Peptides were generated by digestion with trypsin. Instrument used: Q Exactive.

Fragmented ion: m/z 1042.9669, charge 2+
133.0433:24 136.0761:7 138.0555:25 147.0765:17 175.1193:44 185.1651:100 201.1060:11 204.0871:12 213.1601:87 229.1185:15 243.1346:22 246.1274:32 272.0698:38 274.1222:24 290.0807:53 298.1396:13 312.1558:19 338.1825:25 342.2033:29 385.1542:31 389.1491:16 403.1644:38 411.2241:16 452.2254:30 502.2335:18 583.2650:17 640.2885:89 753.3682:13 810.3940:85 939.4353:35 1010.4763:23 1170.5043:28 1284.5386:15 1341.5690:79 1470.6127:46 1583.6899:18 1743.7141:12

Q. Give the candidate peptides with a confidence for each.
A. LVEC[Carbamidomethyl]LEGNC[Carbamidomethyl]AEGLGMNYR - firm, 99%

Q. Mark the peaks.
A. 133.0433 -> C(cam) immonium, 136.0761 -> Y immonium, 175.1193 -> y1, 185.1651 -> a2, 213.1601 -> b2, 229.1185 -> int(VE), 243.1346 -> int(LE), 246.1274 -> int(C[Carbamidomethyl]L-CO), 272.0698 -> int(EC[Carbamidomethyl]-H2O), 274.1222 -> int(C[Carbamidomethyl]L), 290.0807 -> int(EC[Carbamidomethyl]), 338.1825 -> y2, 342.2033 -> b3, 385.1542 -> int(EC[Carbamidomethyl]L-H2O), 389.1491 -> int(VEC[Carbamidomethyl]), 403.1644 -> int(EC[Carbamidomethyl]L), 452.2254 -> y3, 502.2335 -> b4, 583.2650 -> y4, 640.2885 -> y5, 753.3682 -> y6, 810.3940 -> y7, 939.4353 -> y8, 1010.4763 -> y9, 1170.5043 -> y10, 1284.5386 -> y11, 1341.5690 -> y12, 1470.6127 -> y13, 1583.6899 -> y14, 1743.7141 -> y15